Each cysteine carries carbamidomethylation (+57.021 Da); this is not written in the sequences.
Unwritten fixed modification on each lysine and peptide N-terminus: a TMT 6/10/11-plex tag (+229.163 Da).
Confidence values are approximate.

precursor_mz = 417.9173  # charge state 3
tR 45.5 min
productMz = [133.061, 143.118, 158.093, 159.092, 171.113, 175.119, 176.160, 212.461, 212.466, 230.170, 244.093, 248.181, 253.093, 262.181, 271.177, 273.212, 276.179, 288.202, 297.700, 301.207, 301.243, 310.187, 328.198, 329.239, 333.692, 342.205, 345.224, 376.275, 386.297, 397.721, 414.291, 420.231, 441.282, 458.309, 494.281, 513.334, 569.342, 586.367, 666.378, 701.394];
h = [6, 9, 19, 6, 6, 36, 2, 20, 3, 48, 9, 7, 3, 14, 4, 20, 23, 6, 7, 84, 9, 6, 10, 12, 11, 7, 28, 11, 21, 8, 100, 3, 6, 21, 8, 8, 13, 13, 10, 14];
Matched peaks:
y1 +R	175.119
y2 +L	288.202
y3 +G	345.224
y4 +L	458.309
y5 +Q	586.367
y6 +D	701.394
b1 +A	301.207
b2 +L	414.291
b3(2+) +H	276.179
b4 +D	666.378
b4(2+)	333.692
b5(2+) +Q	397.721
y1-NH3	158.093
y2-NH3	271.177
y3-NH3	328.198
y4-NH3	441.282
y5-NH3	569.342
a1	273.212
a2	386.297
int LG-CO	143.118
int LG	171.113
int DQ	244.093
int HD	253.093
intact tag	230.170
Putative peptide: ALHDQLGLR
P(correct): 0.99
Formula: C52[13C]4H95N16[15N]O15 | Monoisotopic mass: 1250.7298 Da | Error: +0.2 ppm | Intensity explained: 80% | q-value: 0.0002 | From protein: Long-chain fatty acid transport protein 2 (Slc27a2, O35488) | Position in protein: 94-102 | Species: Mus musculus | Neutral mass: 1250.730 Da | Order not fixed by the main ion series: none

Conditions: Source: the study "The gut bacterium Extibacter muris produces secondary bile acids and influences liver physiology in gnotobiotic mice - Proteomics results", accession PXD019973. The biological material was derived from Mus musculus. Digest: trypsin. Spectra were acquired on Q Exactive HF.